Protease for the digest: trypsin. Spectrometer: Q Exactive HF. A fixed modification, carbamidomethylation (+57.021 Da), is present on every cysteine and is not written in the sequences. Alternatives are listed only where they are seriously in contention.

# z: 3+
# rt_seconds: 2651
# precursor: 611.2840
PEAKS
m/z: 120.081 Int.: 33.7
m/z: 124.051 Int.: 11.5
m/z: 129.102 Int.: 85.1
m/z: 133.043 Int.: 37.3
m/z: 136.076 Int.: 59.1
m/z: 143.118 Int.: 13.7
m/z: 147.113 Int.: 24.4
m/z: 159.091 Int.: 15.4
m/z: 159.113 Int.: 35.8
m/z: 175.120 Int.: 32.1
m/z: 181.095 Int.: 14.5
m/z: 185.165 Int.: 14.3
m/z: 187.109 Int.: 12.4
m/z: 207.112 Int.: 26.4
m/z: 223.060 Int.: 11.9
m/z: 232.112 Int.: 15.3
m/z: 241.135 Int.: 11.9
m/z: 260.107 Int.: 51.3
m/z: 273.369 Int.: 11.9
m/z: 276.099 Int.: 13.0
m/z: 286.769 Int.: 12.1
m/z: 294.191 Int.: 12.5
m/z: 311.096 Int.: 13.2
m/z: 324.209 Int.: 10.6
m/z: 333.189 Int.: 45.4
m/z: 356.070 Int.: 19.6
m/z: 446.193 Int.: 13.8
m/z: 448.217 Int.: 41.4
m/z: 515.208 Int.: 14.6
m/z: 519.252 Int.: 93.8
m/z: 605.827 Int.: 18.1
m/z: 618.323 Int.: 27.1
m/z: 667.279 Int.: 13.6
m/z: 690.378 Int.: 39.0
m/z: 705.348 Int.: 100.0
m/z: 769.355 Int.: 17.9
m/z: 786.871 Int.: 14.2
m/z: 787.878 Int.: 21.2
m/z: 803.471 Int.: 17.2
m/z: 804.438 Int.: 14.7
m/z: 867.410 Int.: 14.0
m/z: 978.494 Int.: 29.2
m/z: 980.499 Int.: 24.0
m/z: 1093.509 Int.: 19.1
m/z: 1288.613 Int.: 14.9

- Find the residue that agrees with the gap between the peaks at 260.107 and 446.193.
  Gap 186.086: tryptophan (W), residue mass 186.079.

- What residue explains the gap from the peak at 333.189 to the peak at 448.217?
  They sit 115.028 apart, and that matches aspartate (D) (residue mass 115.027).

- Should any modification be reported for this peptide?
  None.

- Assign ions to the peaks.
  175.120 = y1 +R; 333.189 = y3 +AS; 448.217 = y4 +D; 519.252 = y5 +A; 618.323 = y6 +V; 705.348 = y7 +S; 978.494 = y10 +SSV; 1093.509 = y11 +D; 786.871 = y15^2; 260.107 = b2 +VC; 446.193 = b3 +W; 232.112 = a2; 159.113 = internal-SV-CO; 187.109 = internal-SV; 133.043 = immonium C(cam); 159.091 = immonium W

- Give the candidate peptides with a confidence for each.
  VCWVGHDSSVSVADASR (0.99)